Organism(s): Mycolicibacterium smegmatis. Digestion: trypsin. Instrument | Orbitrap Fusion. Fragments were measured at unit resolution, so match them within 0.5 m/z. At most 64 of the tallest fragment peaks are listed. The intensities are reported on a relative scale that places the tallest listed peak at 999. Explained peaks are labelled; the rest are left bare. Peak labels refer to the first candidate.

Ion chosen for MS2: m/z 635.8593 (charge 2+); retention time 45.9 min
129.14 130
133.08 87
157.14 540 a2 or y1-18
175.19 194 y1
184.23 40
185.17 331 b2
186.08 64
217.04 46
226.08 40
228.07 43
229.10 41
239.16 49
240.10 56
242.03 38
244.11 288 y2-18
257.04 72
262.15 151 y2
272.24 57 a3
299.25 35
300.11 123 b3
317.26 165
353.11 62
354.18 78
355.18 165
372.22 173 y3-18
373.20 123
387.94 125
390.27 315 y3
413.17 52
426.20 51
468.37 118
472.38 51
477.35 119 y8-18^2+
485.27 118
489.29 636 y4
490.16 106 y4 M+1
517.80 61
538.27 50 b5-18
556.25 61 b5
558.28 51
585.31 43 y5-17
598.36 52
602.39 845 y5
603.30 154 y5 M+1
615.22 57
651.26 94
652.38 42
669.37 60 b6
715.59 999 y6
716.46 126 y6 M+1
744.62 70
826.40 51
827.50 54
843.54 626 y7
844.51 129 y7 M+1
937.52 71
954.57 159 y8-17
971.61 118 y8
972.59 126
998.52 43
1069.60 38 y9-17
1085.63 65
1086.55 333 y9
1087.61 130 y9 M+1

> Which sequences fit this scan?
{"ALDQQLIVQSR": 0.99}

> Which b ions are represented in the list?
b2, b3, b5 and b6.

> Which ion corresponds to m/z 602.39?
m/z 602.39 = y5; the last 5 residues (IVQSR), charge 1+.

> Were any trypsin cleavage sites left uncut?
Missed sites: 0.

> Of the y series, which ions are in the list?
y1, y2, y3, y4, y5, y6, y7, y8 and y9.